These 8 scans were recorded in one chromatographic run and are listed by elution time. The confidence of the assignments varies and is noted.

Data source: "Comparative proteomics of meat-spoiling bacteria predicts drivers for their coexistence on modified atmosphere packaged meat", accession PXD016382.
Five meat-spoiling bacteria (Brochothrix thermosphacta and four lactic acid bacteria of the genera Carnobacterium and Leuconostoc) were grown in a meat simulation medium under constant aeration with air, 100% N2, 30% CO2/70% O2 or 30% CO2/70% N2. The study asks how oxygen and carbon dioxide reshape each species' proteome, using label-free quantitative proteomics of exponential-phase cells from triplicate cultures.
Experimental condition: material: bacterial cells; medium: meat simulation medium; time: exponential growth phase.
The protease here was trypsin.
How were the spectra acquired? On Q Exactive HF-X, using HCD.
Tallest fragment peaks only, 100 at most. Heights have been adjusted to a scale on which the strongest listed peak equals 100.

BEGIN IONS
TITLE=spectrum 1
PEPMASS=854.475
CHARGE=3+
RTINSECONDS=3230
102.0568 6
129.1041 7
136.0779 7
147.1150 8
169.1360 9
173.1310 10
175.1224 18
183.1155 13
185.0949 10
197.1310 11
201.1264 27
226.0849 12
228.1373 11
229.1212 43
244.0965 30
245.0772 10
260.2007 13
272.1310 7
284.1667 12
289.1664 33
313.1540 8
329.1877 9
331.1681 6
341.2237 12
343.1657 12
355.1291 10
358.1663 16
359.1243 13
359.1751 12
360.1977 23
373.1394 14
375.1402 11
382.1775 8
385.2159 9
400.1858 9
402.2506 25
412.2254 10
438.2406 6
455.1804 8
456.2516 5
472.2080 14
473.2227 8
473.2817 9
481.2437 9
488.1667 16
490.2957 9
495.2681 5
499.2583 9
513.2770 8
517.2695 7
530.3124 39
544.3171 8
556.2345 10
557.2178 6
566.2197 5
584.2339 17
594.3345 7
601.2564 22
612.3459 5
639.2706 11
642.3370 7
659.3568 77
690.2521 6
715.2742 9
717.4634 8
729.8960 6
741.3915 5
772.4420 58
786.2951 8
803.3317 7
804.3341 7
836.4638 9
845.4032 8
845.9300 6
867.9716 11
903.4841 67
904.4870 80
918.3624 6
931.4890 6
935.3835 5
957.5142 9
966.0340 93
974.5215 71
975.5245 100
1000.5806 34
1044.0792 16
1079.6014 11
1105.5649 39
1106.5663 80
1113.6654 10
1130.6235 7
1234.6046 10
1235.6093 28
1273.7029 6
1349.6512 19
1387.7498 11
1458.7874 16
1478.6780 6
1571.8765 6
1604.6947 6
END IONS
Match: ISTTAGVPVYIANC[+57.0215]LPADKVTEIK with an M+1 precursor
Estimated confidence: confident, 99%
Could also be: none
Modified residues: carbamidomethylation on C14
Calculated monoisotopic mass: 2559.3618 Da
Explained intensity: 22%
Neutral mass: 2560.403 Da (M+1 peak)
Marked peaks: y17^2 at 966.0340, y9 at 1000.5806, b2 at 201.1264, y19^2 at 1044.0792, y13 at 1458.7874, y2 at 260.2007, b2-H2O at 183.1155, b3-H2O at 284.1667, y20^2 at 1079.6014, y15^2 at 867.9716, y12 at 1387.7498, a2 at 173.1310, y10 at 1113.6654, b4-H2O at 385.2159, y17-NH3^2 at 957.5142, y4 at 490.2957, b6-H2O at 513.2770, y6 at 717.4634, y1 at 147.1150, Imm-Y at 136.0779, y1-H2O at 129.1041, y11 at 1273.7029, Imm-E at 102.0568, y13^2 at 729.8960, y14 at 1571.8765, b5-H2O at 456.2516, b7-H2O at 612.3459

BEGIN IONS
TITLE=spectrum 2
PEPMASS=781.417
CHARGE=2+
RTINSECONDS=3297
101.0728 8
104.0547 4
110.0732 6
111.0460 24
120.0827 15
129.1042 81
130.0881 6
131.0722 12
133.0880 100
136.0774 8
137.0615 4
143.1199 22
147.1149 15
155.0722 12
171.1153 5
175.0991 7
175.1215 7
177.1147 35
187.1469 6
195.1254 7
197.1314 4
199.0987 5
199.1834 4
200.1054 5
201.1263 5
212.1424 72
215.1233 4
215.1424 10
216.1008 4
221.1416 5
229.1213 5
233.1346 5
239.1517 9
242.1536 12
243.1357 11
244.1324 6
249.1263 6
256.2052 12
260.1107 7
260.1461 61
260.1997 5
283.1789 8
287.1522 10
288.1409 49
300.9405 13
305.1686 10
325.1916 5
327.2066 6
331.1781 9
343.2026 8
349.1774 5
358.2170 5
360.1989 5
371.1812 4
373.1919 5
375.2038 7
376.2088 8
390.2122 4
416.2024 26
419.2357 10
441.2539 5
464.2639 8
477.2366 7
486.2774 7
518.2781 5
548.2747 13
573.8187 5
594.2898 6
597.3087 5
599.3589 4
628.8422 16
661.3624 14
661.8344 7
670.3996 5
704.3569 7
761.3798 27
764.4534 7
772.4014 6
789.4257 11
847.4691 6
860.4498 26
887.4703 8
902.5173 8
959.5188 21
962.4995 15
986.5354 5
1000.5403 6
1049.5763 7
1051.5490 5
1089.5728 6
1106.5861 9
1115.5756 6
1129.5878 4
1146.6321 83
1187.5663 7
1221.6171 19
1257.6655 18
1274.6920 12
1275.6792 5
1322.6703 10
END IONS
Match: [+57.0215]-VMQPFLQLAQSDK
Estimated confidence: leaning, 65%
Could also be: anything else (doubtful, 35%)
Neutral mass: 1560.819 Da
Marked peaks: y10 at 1146.6321, a1 at 129.1042, a2 at 260.1461, b2 at 288.1409, b3 at 416.2024, y11-NH3 at 1257.6655, y11-H2O^2 at 628.8422, y1 at 147.1149, Imm-F at 120.0827, y6 at 661.3624, y5 at 548.2747, y11 at 1274.6920, y7 at 789.4257, Imm-Q at 101.0728, y9 at 1049.5763, int. QPFL at 486.2774, y4 at 477.2366, y2-H2O at 244.1324, y1-NH3 at 130.0881, y3 at 349.1774, int. QLAQ at 441.2539, int. PFLQLA at 670.3996, int. PFL at 358.2170, y10^2 at 573.8187, int. QPF at 373.1919, Imm-M at 104.0547

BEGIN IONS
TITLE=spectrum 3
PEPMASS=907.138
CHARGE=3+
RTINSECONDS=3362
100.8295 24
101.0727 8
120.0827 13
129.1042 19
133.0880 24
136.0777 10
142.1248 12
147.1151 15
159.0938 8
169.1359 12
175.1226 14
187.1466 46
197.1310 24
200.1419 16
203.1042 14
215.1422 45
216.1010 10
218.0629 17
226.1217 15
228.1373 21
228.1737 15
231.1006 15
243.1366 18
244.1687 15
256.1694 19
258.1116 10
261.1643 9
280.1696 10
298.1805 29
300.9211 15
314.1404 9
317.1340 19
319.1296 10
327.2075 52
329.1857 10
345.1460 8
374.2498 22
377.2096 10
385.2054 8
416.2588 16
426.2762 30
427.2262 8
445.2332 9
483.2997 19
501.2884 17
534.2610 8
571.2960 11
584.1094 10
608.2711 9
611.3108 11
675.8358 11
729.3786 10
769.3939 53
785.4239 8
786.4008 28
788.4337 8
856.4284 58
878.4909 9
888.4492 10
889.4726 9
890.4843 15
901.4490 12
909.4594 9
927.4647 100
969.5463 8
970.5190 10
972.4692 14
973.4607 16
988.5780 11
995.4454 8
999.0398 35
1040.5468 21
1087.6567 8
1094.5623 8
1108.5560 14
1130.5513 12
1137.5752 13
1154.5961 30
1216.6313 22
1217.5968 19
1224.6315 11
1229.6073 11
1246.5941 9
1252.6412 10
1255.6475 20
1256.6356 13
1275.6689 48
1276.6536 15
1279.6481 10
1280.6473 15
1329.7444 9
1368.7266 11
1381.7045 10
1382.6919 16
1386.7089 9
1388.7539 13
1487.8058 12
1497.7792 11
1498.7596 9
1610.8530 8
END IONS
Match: ITTESTM[+15.9949]NTILELTNIASPTGHTEK with an M+1 precursor
Estimated confidence: confident, 99%
Could also be: none
Modified residues: oxidation on M7
Calculated monoisotopic mass: 2717.3429 Da
Explained intensity: 35%
Neutral mass: 2718.392 Da (M+1 peak)
Marked peaks: y9 at 927.4647, y8 at 856.4284, y7 at 769.3939, a2 at 187.1466, b2 at 215.1422, y11 at 1154.5961, b3-H2O at 298.1805, b2-H2O at 197.1310, y10 at 1040.5468, y12 at 1255.6475, y1-H2O at 129.1042, y1 at 147.1151, y21^2 at 1137.5752, y13 at 1368.7266, y5 at 571.2960, y14 at 1497.7792, y3 at 377.2096, int. NTI at 329.1857, y23^2 at 1252.6412, y9-H2O at 909.4594, b4 at 445.2332, b9 at 995.4454, y7^2 at 385.2054, y15 at 1610.8530, b4-H2O at 427.2262

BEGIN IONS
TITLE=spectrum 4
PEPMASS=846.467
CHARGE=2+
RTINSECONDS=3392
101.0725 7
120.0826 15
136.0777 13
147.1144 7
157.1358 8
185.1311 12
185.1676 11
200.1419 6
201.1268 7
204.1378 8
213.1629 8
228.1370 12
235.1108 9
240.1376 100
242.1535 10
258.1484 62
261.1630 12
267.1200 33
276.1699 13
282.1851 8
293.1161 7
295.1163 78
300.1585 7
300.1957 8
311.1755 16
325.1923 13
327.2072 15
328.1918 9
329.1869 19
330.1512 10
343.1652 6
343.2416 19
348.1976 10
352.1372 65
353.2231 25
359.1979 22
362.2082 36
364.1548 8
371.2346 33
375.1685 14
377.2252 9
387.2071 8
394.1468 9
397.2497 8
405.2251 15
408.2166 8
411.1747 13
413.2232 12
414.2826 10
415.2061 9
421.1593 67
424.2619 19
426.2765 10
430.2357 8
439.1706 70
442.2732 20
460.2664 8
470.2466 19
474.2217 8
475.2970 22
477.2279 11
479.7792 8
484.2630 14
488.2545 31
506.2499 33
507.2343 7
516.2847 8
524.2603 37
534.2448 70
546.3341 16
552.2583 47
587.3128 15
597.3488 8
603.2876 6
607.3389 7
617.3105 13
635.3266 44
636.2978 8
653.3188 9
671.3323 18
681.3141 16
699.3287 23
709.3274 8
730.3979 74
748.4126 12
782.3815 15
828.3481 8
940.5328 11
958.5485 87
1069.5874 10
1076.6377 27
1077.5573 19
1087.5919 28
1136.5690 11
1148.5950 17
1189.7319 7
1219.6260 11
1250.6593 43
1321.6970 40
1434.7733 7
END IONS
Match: ASVIAYEPIW[+15.9949]AIGTGK
Estimated confidence: leaning, 75%
Could also be: anything else (doubtful, 25%)
Neutral mass: 1690.919 Da
Marked peaks: b3-H2O at 240.1376, y9 at 958.5485, y7-H2O at 730.3979, b3 at 258.1484, y11 at 1250.6593, y12 at 1321.6970, y4 at 362.2082, b4 at 371.2346, y10 at 1087.5919, b4-H2O at 353.2231, y5 at 475.2970, b5 at 442.2732, int. IGTG at 329.1869, a4 at 343.2416, b5-H2O at 424.2619, y6 at 546.3341, int. PIW[+15.9949]A at 484.2630, Imm-Y at 136.0777, int. PIW[+15.9949] at 413.2232, y7 at 748.4126, y9-H2O at 940.5328, int. AIG at 242.1535, y10-H2O at 1069.5874, int. IAY at 348.1976, int. IW[+15.9949]A at 387.2071, int. SVI-H2O at 282.1851, int. PIW[+15.9949]AI at 597.3488, y9^2 at 479.7792, int. SVI at 300.1957, y2 at 204.1378, int. AYE at 364.1548, y13 at 1434.7733, y1 at 147.1144

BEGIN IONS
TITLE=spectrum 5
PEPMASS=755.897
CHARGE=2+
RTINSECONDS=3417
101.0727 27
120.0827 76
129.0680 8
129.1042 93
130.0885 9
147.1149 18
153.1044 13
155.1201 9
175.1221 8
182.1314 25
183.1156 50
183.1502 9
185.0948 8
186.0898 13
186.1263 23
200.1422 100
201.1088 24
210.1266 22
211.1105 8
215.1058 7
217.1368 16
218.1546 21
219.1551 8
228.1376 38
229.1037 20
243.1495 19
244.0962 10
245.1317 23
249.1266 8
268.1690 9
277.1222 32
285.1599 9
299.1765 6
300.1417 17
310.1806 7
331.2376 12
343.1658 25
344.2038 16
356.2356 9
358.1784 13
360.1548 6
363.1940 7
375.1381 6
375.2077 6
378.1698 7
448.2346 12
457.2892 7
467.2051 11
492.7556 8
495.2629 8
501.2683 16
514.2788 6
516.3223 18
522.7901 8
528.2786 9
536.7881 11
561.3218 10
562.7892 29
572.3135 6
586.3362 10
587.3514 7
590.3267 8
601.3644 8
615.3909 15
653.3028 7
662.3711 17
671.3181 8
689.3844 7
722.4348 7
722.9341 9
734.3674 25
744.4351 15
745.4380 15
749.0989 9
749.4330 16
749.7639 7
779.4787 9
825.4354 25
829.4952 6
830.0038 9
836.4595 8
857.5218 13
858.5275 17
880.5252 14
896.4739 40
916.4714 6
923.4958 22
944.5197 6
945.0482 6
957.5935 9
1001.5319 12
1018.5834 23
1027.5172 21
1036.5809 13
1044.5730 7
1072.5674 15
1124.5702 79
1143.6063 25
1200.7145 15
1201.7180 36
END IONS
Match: VDQMLSFVNLTDK with an M+1 precursor
Estimated confidence: fairly confident, 90%
Could also be: none
Modified residues: none
Calculated monoisotopic mass: 1508.7545 Da
Explained intensity: 19%
Neutral mass: 1509.779 Da (M+1 peak)
Marked peaks: y1-H2O at 129.1042, Imm-F at 120.0827, Imm-Q at 101.0727, b3 at 343.1658, y8 at 923.4958, y1 at 147.1149, y9 at 1036.5809, y1-NH3 at 130.0885, y7 at 836.4595, y5 at 590.3267, b2 at 215.1058, y3 at 363.1940, y5-H2O at 572.3135

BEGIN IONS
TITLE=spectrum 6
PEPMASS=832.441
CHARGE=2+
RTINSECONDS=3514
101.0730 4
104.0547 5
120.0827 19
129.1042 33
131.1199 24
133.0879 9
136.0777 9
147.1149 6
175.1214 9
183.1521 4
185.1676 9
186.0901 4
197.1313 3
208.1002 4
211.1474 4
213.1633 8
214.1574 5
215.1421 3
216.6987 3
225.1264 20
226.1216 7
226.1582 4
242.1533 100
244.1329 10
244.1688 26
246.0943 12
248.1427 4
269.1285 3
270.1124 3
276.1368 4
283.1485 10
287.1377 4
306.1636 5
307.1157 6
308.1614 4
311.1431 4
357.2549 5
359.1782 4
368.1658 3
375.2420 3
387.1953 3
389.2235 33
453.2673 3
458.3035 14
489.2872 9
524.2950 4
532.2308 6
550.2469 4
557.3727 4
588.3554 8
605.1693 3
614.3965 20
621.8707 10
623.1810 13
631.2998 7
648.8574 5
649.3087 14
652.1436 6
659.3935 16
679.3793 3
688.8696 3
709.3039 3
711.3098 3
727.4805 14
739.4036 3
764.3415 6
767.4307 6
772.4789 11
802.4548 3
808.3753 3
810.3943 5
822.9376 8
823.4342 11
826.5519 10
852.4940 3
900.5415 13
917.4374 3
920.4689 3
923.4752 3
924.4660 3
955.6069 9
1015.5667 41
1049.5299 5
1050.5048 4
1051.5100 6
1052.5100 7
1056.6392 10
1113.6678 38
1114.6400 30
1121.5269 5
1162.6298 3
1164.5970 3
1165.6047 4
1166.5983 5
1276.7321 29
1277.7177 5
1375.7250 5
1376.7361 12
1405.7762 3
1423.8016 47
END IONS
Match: [+27.9949]-MFDKVDQLAVNSIR
Estimated confidence: leaning, 80%
Could also be: anything else (doubtful, 20%)
Neutral mass: 1662.867 Da
Marked peaks: y9 at 1015.5667, y10 at 1114.6400, Imm-F at 120.0827, y6 at 659.3935, b5 at 649.3087, y8 at 900.5415, y7 at 772.4789, p-H2O^2 at 823.4342, y11^2 at 621.8707, y4 at 489.2872, y1 at 175.1214, y5 at 588.3554, b5-H2O at 631.2998, b2 at 307.1157, b6 at 764.3415, b4-H2O at 532.2308, Imm-M at 104.0547, b4 at 550.2469, Imm-Q at 101.0730, y3 at 375.2420, y12^2 at 679.3793

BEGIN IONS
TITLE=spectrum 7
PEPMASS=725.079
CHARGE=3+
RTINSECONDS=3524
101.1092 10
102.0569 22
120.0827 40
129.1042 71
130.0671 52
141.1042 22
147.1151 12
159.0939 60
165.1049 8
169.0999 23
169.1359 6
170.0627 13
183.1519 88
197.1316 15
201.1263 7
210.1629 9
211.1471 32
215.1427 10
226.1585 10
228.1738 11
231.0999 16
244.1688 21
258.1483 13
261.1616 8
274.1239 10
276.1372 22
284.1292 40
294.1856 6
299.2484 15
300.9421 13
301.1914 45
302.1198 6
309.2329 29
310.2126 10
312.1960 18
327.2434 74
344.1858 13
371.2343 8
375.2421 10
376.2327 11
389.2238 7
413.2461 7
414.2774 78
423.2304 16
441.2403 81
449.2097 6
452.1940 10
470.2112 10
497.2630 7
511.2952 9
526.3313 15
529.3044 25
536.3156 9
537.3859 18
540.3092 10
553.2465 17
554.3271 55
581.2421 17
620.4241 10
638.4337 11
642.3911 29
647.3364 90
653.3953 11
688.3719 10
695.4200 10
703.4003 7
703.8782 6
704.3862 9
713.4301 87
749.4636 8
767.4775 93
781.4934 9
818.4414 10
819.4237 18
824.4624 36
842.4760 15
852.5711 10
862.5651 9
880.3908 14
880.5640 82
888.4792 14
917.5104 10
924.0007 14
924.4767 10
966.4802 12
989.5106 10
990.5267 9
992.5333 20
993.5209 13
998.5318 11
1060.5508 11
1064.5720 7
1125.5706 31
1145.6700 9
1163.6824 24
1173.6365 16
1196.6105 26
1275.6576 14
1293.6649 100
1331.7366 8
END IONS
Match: KVVPITEIPADWE[-18.0106]ALDIGPK
Estimated confidence: leaning, 70%
Could also be: KVVPITEIPAD[-18.0106]WEALDIGPK (doubtful, 10%); anything else (doubtful, 20%)
The peaks do not settle the modification site.
Neutral mass: 2172.215 Da
Marked peaks (top candidate): y12 at 1293.6649, b7 at 767.4775, y12^2 at 647.3364, y7 at 713.4301, b8 at 880.5640, int. PITE at 441.2403, y4 at 414.2774, b3 at 327.2434, y1-H2O at 129.1042, Imm-W at 159.0939, int. PITEI at 554.3271, y3 at 301.1914, int. PAD at 284.1292, y8 at 824.4624, b2-NH3 at 211.1471, y10 at 1125.5706, b3-H2O at 309.2329, y6 at 642.3911, y11 at 1196.6105, y5 at 529.3044, b11 at 1163.6824, int. PA at 169.0999, Imm-E at 102.0569, int. PA-CO at 141.1042, y2 at 244.1688, y9-H2O at 992.5333, b5 at 537.3859, int. PIT at 312.1960, int. PADWE[-18.0106] at 581.2421, int. TE at 231.0999, int. VP at 197.1316, a3 at 299.2484, y12-H2O at 1275.6576, y17^2 at 924.0007, int. ITE at 344.1858, y9-NH3 at 993.5209, y1 at 147.1151, b6 at 638.4337, b2 at 228.1738, b6-H2O at 620.4241, int. PADW at 470.2112, a1 at 101.1092, y7-H2O at 695.4200, a8 at 852.5711, int. IT at 215.1427, y2-H2O at 226.1585, int. DW-CO at 274.1239, y5-H2O at 511.2952, y13^2+i at 704.3862, b11-H2O at 1145.6700, b2-H2O at 210.1629, b7-H2O at 749.4636, y9-NH3^2 at 497.2630, int. ALDI at 413.2461, int. VP-CO at 169.1359, int. PIT-H2O at 294.1856, int. DW at 302.1198, y13^2 at 703.8782

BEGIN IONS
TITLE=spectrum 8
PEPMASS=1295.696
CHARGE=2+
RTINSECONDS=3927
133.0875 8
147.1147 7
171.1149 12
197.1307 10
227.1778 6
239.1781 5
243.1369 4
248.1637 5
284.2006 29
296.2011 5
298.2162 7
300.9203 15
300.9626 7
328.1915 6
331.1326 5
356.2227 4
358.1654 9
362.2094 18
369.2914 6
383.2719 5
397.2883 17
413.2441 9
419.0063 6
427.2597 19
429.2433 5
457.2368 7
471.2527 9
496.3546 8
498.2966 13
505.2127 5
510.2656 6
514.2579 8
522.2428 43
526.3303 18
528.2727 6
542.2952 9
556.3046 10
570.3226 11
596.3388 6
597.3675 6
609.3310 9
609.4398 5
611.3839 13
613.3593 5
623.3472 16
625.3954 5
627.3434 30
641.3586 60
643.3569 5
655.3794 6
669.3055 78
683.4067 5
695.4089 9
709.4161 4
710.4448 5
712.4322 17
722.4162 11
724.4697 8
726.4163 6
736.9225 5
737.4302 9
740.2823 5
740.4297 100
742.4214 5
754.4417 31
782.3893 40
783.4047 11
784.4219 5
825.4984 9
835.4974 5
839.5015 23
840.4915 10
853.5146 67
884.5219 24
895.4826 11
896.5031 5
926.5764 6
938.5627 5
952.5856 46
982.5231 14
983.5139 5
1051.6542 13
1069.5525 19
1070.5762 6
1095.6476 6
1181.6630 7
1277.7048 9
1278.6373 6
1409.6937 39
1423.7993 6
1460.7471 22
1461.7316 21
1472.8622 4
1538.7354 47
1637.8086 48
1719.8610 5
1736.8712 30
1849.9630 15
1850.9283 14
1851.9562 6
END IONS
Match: VALLEDVIVVENPESSIIFC[+57.0215]NTK with an M+1 precursor
Estimated confidence: confident, 99%
Could also be: none
Modified residues: carbamidomethylation on C20
Calculated monoisotopic mass: 2588.3408 Da
Explained intensity: 63%
Neutral mass: 2589.377 Da (M+1 peak)
Marked peaks: b7 at 740.4297, y5 at 669.3055, b8 at 853.5146, b6 at 641.3586, y14 at 1637.8086, y13 at 1538.7354, b9 at 952.5856, y4 at 522.2428, y12 at 1409.6937, y15 at 1736.8712, int. PESSII at 627.3434, b3 at 284.2006, y9 at 1069.5525, int. ALLE at 427.2597, y3 at 362.2094, b5 at 526.3303, a7 at 712.4322, b4 at 397.2883, b6-H2O at 623.3472, y16 at 1849.9630, y8 at 982.5231, b10 at 1051.6542, b2 at 171.1149, b7-H2O at 722.4162, y7 at 895.4826, int. LLED at 471.2527, int. LED at 358.1654, b12-NH3 at 1277.7048, int. PESSI at 514.2579, int. ALL at 298.2162, y1 at 147.1147, int. LEDV at 457.2368, int. LL at 227.1778, a4 at 369.2914, int. DVI at 328.1915, y2 at 248.1637, y15-NH3 at 1719.8610, a6 at 613.3593, b8-H2O at 835.4974, y4-NH3 at 505.2127, int. LE at 243.1369, int. LLE at 356.2227